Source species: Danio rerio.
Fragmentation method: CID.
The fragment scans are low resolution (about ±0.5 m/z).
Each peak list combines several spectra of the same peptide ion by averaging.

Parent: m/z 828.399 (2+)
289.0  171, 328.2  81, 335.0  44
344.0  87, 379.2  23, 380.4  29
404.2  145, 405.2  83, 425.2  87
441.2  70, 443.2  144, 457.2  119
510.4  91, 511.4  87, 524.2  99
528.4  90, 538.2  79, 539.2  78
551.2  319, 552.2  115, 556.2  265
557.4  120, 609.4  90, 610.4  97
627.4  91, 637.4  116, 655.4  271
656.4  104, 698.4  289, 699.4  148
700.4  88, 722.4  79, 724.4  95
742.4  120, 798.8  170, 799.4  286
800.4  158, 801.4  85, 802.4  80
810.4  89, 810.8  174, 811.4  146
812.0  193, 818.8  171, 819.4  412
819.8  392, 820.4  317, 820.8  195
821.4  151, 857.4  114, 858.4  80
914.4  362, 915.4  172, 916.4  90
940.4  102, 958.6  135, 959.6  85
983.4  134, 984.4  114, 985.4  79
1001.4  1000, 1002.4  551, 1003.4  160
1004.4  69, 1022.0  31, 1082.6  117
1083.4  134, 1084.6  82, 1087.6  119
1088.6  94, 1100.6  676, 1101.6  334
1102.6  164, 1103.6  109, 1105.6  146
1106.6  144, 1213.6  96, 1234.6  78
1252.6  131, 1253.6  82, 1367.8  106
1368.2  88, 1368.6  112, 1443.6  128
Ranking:
  LVDDIVSDTFFDNR [0.99]
Modifications: none
Molecular formula: C73H110N18O26
Matched intensity: 63%
Order taken from the database: L1-V2, N13-R14
What each peak is: 289.0 y2 +NR, 404.2 y3 +D, 551.2 y4 +F, 698.4 y5 +F, 799.4 y6 +T, 914.4 y7 +D, 1001.4 y8 +S, 1100.6 y9 +V, 1213.6 y10 +I, 1443.6 y12 +DD, 722.4 y12²⁺, 328.2 b3 +LVD, 443.2 b4 +D, 556.2 b5 +I, 655.4 b6 +V, 742.4 b7 +S, 857.4 b8 +D, 958.6 b9 +T, 1105.6 b10 +F, 1252.6 b11 +F, 1367.8 b12 +D, 983.4 y8-H2O, 425.2 b4-H2O, 538.2 b5-H2O, 637.4 b6-H2O, 724.4 b7-H2O, 940.4 b9-H2O, 1087.6 b10-H2O, 1234.6 b11-H2O, 528.4 a5, 627.4 a6, 819.4 parent-H2O²⁺, 552.2 y4+i, 656.4 b6+i, 699.4 y5+i, 800.4 y6+i, 858.4 b8+i, 915.4 y7+i, 959.6 b9+i, 1002.4 y8+i, 1088.6 b10-H2O+i, 1101.6 y9+i, 1253.6 b11+i